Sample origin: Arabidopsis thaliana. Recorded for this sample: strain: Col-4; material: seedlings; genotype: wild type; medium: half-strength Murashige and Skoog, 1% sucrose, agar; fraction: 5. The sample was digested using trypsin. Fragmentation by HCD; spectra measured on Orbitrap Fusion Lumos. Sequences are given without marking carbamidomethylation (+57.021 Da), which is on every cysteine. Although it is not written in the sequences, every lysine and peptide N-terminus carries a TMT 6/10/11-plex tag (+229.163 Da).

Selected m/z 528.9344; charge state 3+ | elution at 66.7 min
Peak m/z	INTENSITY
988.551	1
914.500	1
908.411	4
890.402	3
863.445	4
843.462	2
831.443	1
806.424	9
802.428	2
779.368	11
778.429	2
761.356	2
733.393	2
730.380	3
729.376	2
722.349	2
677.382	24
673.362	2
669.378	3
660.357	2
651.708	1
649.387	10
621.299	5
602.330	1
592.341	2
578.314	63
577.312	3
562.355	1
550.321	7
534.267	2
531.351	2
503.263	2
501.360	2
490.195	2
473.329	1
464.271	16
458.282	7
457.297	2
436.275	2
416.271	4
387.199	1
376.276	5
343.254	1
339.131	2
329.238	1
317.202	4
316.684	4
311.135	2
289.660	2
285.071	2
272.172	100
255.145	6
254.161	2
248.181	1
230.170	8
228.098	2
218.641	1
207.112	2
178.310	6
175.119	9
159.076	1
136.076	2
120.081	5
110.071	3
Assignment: SFNVEGTSFDPR
Probability: 99%
Molecular formula: C67[13C]4H106N17[15N]O23; Monoisotopic mass: 1583.7783 Da; Error: +2.0 ppm; Matched intensity: 78%; Bond coverage: 11 of 11; Measured neutral mass: 1583.781 Da
Identified fragments: immonium F at 120.081, int(GT) at 159.076, y1 at 175.119, intact tag at 230.170, y2-H2O at 254.161, y2-NH3 at 255.145, y2 at 272.172, b1 at 317.202, y3 at 387.199, a2 at 436.275, b2 at 464.271, y4 at 534.267, a3 at 550.321, b3 at 578.314, y5 at 621.299, a4 at 649.387, b4-NH3 at 660.357, b4 at 677.382, y6 at 722.349, y7-H2O at 761.356, a5 at 778.429, y7 at 779.368, b5 at 806.424, b6 at 863.445, y8-H2O at 890.402, y8 at 908.411